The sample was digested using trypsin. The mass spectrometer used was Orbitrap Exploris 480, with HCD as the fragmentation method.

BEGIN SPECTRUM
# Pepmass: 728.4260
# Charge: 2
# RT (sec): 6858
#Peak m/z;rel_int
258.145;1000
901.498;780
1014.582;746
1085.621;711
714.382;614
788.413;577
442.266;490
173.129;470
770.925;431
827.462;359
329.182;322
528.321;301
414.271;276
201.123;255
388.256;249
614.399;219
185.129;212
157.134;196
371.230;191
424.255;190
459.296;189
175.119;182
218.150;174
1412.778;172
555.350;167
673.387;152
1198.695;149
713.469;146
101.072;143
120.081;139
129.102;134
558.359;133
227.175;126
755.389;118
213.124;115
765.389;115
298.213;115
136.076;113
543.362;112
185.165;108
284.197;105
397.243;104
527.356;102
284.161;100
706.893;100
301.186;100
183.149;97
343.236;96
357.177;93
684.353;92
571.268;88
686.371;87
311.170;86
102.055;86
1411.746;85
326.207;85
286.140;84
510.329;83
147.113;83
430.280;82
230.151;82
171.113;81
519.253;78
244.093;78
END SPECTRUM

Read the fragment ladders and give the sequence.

Precursor m/z 728.4260 at 2+ works out to 1454.837 Da neutral mass.

The y ladder begins at 19.018 (water plus a proton) and is read from the C-terminus:
y1 147.113: +128.095 = K
y2 218.150: +71.037 = A
y4 388.256: +170.106 = tentatively A + V, or G + L/I, order unknown
y5 459.296: +71.040 = A
y6 558.359: +99.063 = V
y7 673.387: +115.028 = D
y8 788.413: +115.026 = D
y9 901.498: +113.085 = L/I
y10 1014.582: +113.084 = L/I
y11 1085.621: +71.039 = A
y12 1198.695: +113.074 = L/I
Between the last y ion and the whole peptide (MH+): 257.15 = tentatively E + K, or R + T, order unknown

b ions: N-terminus first, starting mass one proton (1.007):
b? 258.145: +257.138 = tentatively E + K, or R + T, order unknown
b? 371.230: +113.085 = L/I
b? 442.266: +71.036 = A
b? 555.350: +113.084 = L/I

From these steps alone: [257.138 Da]LALLDDVA[170.106 Da]AK. Each L may be isoleucine.

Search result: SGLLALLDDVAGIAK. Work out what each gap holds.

- SGL: calculated 257.138, observed 257.138
- GI: calculated 170.106, observed 170.106
The peptide's calculated mass is 1454.834 Da.

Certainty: 0.85
Next best: SGLIALLDDVAGIAK, probability 0.15
Fragment assignments, taking the likeliest candidate: b3 = 258.145; y9 = 901.498; y10 = 1014.582; y11 = 1085.621; y8 = 788.413; b5 = 442.266; a5 = 414.271; y2-NH3 = 201.123; y4 = 388.256; int(LA) = 185.129; int(LA-CO) = 157.134; b4 = 371.230; b5-H2O = 424.255; y5 = 459.296; y2 = 218.150; b6 = 555.350; y7 = 673.387; y12 = 1198.695; y1-H2O = 129.102; y6 = 558.359; int(LL) = 227.175; int(LLA) = 298.213; int(GLL) = 284.197; a6 = 527.356; a4 = 343.236; int(DVA) = 286.140; y1 = 147.113; a3 = 230.151; int(GL) = 171.113